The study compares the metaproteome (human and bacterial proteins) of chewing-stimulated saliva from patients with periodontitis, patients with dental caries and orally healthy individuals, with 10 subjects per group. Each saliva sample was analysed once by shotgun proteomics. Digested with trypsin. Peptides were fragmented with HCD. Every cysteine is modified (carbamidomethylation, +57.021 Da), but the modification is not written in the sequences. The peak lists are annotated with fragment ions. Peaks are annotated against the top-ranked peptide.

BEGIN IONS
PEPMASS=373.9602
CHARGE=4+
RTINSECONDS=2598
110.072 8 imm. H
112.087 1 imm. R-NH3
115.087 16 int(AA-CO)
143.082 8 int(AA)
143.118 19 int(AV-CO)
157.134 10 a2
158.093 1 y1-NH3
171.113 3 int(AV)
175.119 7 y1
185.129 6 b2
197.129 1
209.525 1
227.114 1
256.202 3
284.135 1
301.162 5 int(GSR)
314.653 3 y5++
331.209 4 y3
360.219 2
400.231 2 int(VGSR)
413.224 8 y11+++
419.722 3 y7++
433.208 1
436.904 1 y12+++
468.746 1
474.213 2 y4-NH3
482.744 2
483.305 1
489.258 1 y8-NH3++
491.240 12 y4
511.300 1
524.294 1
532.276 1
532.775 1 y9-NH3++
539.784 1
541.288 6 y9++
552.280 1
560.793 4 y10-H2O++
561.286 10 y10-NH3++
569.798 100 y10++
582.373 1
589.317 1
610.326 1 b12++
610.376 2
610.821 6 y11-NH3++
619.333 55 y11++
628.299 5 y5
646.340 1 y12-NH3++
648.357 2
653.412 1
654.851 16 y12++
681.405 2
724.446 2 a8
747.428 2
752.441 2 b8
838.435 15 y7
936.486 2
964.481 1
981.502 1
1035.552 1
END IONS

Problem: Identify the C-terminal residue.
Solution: Arginine [R].

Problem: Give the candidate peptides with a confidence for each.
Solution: IAAVGSRPIHCGVR (confidence 0.99)

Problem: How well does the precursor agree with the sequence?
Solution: Calculated m/z: 373.9596; error: +1.6 ppm.

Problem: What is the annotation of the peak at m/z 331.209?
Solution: m/z 331.209 is labelled y3, which refers to the last 3 residues (GVR), charge 1+.

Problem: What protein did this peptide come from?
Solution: Keratin, type II cuticular Hb4 (KRT84, Q9NSB2), residues 65 to 78.